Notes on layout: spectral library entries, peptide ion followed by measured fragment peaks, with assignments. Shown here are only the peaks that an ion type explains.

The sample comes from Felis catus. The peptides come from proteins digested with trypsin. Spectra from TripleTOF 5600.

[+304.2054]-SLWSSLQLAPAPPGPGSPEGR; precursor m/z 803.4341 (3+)
159.091 = 12 = imm(W)
169.097 = 8 = internal AP
175.118 = 8 = y1
232.140 = 13 = y2
242.149 = 8 = internal LQ
305.210 = 7 = tag ion
350.174 = 8 = y7²⁺
392.245 = 25 = b1
458.240 = 13 = y4
475.738 = 34 = y10²⁺
487.309 = 8 = b2-H2O
505.328 = 40 = b2
602.285 = 9 = y6
663.412 = 10 = a3
691.413 = 23 = b3
699.347 = 17 = y7
756.352 = 24 = y8
760.428 = 11 = b4-H2O
778.438 = 17 = b4
847.452 = 45 = b5-H2O
853.412 = 11 = y9
865.464 = 24 = b5
933.440 = 9 = y10-NH3
950.472 = 31 = y10
978.569 = 20 = b6
1021.502 = 8 = y11
1106.620 = 26 = b7
1118.554 = 100 = y12
1189.601 = 7 = y13
Assignment confidence: confident

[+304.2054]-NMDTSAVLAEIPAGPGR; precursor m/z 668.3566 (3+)
158.094 = 12 = y1-NH3
175.119 = 42 = y1
201.087 = 5 = internal AE
305.213 = 7 = tag ion
312.168 = 13 = y3-NH3
369.187 = 9 = y4-NH3
386.213 = 7 = y4
419.251 = 30 = b1
457.248 = 11 = y5
537.284 = 8 = y6-NH3
550.298 = 15 = b2
554.304 = 100 = y6
665.312 = 26 = b3
766.380 = 6 = b4
796.437 = 15 = y8
835.404 = 20 = b5-H2O
853.400 = 21 = b5
867.480 = 24 = y9
896.448 = 9 = a6
906.441 = 6 = b6-H2O
924.436 = 63 = b6
980.569 = 11 = y10
1023.510 = 33 = b7
1189.628 = 5 = b9-H2O
Assignment confidence: confident

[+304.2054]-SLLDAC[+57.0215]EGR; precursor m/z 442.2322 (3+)
112.087 = 19 = imm(R-NH3)
158.094 = 59 = y1-NH3
175.121 = 38 = y1
215.111 = 14 = y2-NH3
305.216 = 17 = tag ion
347.100 = 14 = internal DAC[+57.0215]
361.188 = 30 = y3
364.246 = 25 = a1
392.247 = 100 = b1
477.333 = 27 = a2
504.184 = 20 = y4-NH3
505.320 = 32 = b2
521.210 = 21 = y4
592.254 = 48 = y5
707.271 = 42 = y6
733.442 = 13 = b4
Assignment confidence: confident

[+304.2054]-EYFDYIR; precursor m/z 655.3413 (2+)
136.075 = 53 = imm(Y)
158.091 = 19 = y1-NH3
175.119 = 100 = y1
271.176 = 23 = y2-NH3
288.204 = 10 = y2
426.165 = 16 = internal YFD
434.251 = 78 = b1
451.265 = 97 = y3
549.265 = 17 = y4-NH3
566.292 = 15 = y4
597.318 = 43 = b2
744.380 = 11 = b3
859.393 = 44 = y6-NH3
859.421 = 65 = b4
876.428 = 28 = y6
Assignment confidence: confident